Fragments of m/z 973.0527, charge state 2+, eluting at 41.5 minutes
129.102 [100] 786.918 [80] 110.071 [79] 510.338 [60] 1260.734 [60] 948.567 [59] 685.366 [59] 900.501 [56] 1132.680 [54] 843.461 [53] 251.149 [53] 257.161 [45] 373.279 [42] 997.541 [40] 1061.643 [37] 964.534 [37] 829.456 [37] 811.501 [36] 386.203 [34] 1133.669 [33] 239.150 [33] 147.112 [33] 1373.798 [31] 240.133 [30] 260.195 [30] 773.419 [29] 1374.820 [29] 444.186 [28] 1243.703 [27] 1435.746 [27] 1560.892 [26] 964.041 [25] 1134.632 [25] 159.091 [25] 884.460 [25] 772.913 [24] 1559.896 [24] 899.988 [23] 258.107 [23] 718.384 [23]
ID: KQEWIQAIHSTIHLLK
Reliability: 99%
Modifications: none; Precursor error: -1.9 ppm; Matched intensity: 87%; Bonds covered: 11 of 15; Organism: Homo sapiens
Peak identities: 110.071 -> imm H, 129.102 -> y1-H2O, 147.112 -> y1, 159.091 -> imm W, 239.150 -> b2-H2O, 240.133 -> b2-NH3, 251.149 -> internal-IH, 257.161 -> b2, 258.107 -> internal-QE, 260.195 -> y2, 373.279 -> y3, 386.203 -> b3, 444.186 -> internal-QEW, 510.338 -> y4, 685.366 -> b5, 718.384 -> b12 2+, 786.918 -> b13 2+, 811.501 -> y7, 843.461 -> b14 2+, 884.460 -> b7, 899.988 -> b15 2+, 900.501 -> y15-NH3 2+, 948.567 -> y8, 964.041 -> parent-H2O 2+, 964.534 -> parent-NH3 2+, 997.541 -> b8, 1061.643 -> y9, 1132.680 -> y10, 1243.703 -> y11-NH3, 1260.734 -> y11, 1435.746 -> b12, 1559.896 -> y13, 1560.892 -> y13 isotope

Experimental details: Sampled organism(s): Homo sapiens. Recorded for this sample: run type: fraction series; strain: HCCLM3; material: cells; health: hepatocellular carcinoma; method: Q Exactive, data-dependent LC-MS/MS. Dissociation method: HCD.